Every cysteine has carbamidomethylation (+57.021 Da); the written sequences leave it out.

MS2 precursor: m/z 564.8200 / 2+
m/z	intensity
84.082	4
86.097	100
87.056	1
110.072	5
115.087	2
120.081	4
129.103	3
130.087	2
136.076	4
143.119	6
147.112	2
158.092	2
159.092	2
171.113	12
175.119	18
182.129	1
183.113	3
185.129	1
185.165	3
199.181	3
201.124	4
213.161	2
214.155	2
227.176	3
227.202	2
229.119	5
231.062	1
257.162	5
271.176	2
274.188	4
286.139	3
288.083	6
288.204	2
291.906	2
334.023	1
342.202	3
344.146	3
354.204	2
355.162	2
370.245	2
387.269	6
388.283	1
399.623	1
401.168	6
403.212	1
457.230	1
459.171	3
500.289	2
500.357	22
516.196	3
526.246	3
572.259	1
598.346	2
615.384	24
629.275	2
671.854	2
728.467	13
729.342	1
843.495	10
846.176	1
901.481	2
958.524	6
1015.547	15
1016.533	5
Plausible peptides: {"LGDDIDLIVR": "99%"}
Molecular formula: C49H85N13O17
Calculated mass: 1127.6186 Da
Error: +6.0 ppm
Cleavages seen: 9 of 9
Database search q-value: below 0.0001
Measured neutral mass: 1127.625 Da
Residues whose order the peaks leave open: none
Peak identities: 86.097 is imm(L/I), 143.119 is a2, 158.092 is y1-NH3, 171.113 is b2, 175.119 is y1, 185.165 is internal IV-CO, 199.181 is internal LI-CO, 201.124 is internal DI-CO, 213.161 is internal IV, 227.176 is internal LI, 229.119 is internal DI, 231.062 is internal DD, 257.162 is y2-NH3, 274.188 is y2, 286.139 is b3, 288.083 is internal GDD, 342.202 is internal IDL, 344.146 is internal DDI, 370.245 is y3-NH3, 387.269 is y3, 401.168 is b4, 457.230 is internal DIDL, 459.171 is internal DDID, 500.357 is y4, 615.384 is y5, 629.275 is b6, 728.467 is y6, 843.495 is y7, 958.524 is y8, 1015.547 is y9

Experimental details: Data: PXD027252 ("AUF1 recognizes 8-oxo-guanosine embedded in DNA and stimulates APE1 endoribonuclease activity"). Taxon: Homo sapiens. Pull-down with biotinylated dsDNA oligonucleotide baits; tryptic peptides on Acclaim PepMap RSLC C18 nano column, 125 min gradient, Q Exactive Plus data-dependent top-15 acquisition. The proteins were cleaved with trypsin. Fragmentation = HCD.